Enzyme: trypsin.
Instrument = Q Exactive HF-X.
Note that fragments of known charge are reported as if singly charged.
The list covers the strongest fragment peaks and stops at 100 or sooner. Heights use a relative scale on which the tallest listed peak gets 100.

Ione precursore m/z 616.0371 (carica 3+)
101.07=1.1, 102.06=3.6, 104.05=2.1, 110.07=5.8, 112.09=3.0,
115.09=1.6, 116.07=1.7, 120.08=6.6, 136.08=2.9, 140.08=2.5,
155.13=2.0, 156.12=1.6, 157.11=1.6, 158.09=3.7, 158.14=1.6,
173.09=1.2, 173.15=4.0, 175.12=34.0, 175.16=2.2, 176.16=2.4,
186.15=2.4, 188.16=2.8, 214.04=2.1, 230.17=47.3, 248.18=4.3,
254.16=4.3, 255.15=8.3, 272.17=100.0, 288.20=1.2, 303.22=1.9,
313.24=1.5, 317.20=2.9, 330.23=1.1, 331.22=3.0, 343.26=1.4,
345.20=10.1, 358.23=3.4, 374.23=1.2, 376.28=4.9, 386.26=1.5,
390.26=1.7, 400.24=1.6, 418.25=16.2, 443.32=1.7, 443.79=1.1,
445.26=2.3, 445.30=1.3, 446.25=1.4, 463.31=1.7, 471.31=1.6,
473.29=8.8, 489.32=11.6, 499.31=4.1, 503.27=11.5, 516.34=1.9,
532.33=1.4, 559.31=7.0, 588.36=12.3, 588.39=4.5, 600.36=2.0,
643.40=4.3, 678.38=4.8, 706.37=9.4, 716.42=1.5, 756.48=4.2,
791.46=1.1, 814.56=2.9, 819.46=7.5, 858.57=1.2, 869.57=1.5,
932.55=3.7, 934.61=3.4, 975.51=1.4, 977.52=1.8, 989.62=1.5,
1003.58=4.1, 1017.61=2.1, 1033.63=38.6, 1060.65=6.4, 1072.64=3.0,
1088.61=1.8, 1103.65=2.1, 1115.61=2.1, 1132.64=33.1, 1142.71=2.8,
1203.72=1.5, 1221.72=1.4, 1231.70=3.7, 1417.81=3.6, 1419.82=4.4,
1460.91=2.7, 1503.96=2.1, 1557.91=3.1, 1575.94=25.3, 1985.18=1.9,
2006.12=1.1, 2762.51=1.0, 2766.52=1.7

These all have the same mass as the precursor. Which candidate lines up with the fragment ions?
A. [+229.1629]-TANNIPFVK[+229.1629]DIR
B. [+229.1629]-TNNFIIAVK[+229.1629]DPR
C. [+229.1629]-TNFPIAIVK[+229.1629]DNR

(B)
b and y ions with a match: 3 for A, 9 for B and 4 for C.

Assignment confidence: 0.99
Explained peaks: 112.09: imm R-NH3, 120.08: imm F, 157.11: y1-H2O+, 158.09: y1-NH3+, 175.12: y1+, 230.17: tag ion, 254.16: y2-H2O+, 255.15: y2-NH3+, 272.17: y2+, 303.22: a1+, 331.22: b1+, 445.26: b2+, 559.31: b3+, 643.40: AVK[+229.1629]D internal, 678.38: a4+, 706.37: b4+, 791.46: a5+, 819.46: b5+, 932.55: b6+, 1003.58: b7+, 1557.91: b10-NH3+